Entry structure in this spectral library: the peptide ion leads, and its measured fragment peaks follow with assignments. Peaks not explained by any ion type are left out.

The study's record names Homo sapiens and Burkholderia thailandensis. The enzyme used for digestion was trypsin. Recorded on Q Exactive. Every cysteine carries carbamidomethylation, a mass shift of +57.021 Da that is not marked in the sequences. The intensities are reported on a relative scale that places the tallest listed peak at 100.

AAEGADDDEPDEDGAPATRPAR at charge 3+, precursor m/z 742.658
676.831 [100] (y13^2); 977.924 [54] (y19^2); 143.082 [47] (b2);
913.894 [43] (y17^2); 448.756 [43] (y9^2); 115.087 [35] (a2);
856.381 [31] (y16^2); 799.367 [28] (y15^2 isotope); 798.867 [25] (y15^2);
570.792 [24] (y11^2); 949.414 [16] (y18^2); 732.347 [14] (y14-H2O^2);
1042.449 [13] (y20^2); 102.055 [13] (immonium E); 384.727 [10] (y7^2);
896.511 [10] (y9); 258.108 [10] (internal-AEG); 329.144 [10] (b4);
1033.441 [10] (y20-H2O^2); 201.087 [9] (internal-AE); 272.124 [7] (b3);
506.272 [7] (y10^2); 187.071 [7] (internal-EG); 343.208 [6] (y3);
457.159 [6] (internal-DDEP); 372.187 [5] (a5); 751.417 [5] (y7-NH3);
175.120 [4] (y1); 311.136 [4] (b4-H2O); 628.306 [4] (y12^2);
400.183 [4] (b5); 240.097 [4] (internal-AEG-H2O); 768.447 [4] (y7);
373.134 [4] (internal-EGAD); 173.092 [4] (internal-AT); 346.089 [4] (internal-DDD);
169.097 [4] (internal-AP); 905.384 [3] (y17-NH3^2); 169.061 [3] (internal-EG-H2O);
245.077 [3] (internal-DE); 668.323 [3] (y13-NH3^2); 562.289 [3] (y11-H2O^2 isotope);
561.787 [3] (y11-H2O^2); 420.246 [3] (y8^2); 382.171 [2] (b5-H2O);
847.368 [2] (y16-H2O^2); 129.066 [2] (internal-GA); 244.131 [2] (a3);
155.082 [2] (internal-AT-H2O)
Certainty: secure, 99%

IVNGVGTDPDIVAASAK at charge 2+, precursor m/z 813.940
1144.586 [100] (y12); 871.489 [63] (y9); 271.140 [45] (internal-VNG);
384.225 [38] (b4); 185.165 [35] (a2); 213.160 [30] (b2);
172.072 [20] (internal-NG); 447.256 [19] (y5); 986.517 [17] (y10);
1087.567 [15] (y11); 1300.674 [14] (y14); 455.297 [12] (a5);
546.325 [12] (y6); 327.203 [11] (b3); 305.181 [10] (y3);
1126.576 [10] (y12-H2O); 1414.723 [10] (y15); 376.219 [9] (y4);
1243.656 [9] (y13); 659.410 [7] (y7); 805.433 [6] (parent-NH3^2);
370.209 [6] (internal-VNGV); 483.296 [5] (b5); 129.103 [5] (y1-H2O);
214.119 [5] (internal-VN); 699.354 [5] (y15-NH3^2); 218.150 [5] (y2);
804.934 [5] (parent-H2O^2); 466.268 [4] (b5-NH3); 698.857 [4] (y15-H2O^2);
367.198 [4] (b4-NH3); 496.281 [3] (internal-PDIVA); 213.088 [3] (internal-DP);
326.173 [3] (internal-PDI); 147.113 [3] (y1); 756.393 [3] (b8);
157.098 [3] (internal-GV); 563.791 [3] (y12-H2O^2); 373.173 [3] (internal-VGTD)
Certainty: secure, 99%

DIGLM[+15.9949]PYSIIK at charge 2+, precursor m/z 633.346
201.124 [100] (a2); 720.429 [85] (y6); 286.140 [49] (b3);
867.467 [25] (y7); 229.118 [25] (b2); 1037.574 [20] (y9);
973.574 [18] (y9-CH4SO); 143.118 [15] (internal-IG-CO); 136.076 [14] (immonium Y);
803.467 [14] (y7-CH4SO); 434.236 [12] (y7^2); 147.113 [12] (y1);
171.113 [11] (internal-IG); 460.315 [10] (y4); 318.149 [9] (internal-GLM[+15.9949]);
260.197 [9] (y2); 129.102 [9] (y1-H2O); 461.241 [8] (internal-PYSI);
399.224 [8] (b4); 348.154 [8] (internal-PYS); 261.125 [7] (internal-LM[+15.9949]);
130.086 [7] (y1-NH3); 402.238 [6] (y7-CH4SO^2); 330.144 [6] (internal-PYS-H2O);
574.325 [6] (internal-PYSII); 371.230 [5] (a4)
Certainty: secure, 99%